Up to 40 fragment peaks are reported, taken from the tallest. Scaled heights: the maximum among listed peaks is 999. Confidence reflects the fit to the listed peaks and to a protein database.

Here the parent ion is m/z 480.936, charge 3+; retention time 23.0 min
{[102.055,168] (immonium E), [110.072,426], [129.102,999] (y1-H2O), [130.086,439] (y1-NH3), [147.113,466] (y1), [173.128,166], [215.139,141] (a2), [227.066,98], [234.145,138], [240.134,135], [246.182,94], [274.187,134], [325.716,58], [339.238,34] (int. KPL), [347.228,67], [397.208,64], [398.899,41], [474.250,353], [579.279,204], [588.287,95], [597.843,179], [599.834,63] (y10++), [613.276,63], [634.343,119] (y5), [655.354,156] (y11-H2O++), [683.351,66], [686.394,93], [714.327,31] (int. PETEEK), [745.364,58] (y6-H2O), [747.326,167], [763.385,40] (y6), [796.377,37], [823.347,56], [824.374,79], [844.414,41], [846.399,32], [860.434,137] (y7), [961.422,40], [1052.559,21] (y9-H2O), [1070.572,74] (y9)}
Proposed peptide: LEKPLPETEEKK
Chance of being right: 0.99
Mods: none
Intensity explained: 50%
Cleavages seen: 6 of 11
From protein: Remodeling and spacing factor 1 (Rsf1, E9PWW9)
Residues: 300-311

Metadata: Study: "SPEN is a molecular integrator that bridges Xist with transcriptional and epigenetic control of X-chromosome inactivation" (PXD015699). Sample source (organism): Mus musculus. Experimental condition: material: nuclear extract; extract: GFP-trap immunoprecipitate. Protein cleavage by trypsin. These are HCD spectra acquired on Q Exactive HF-X.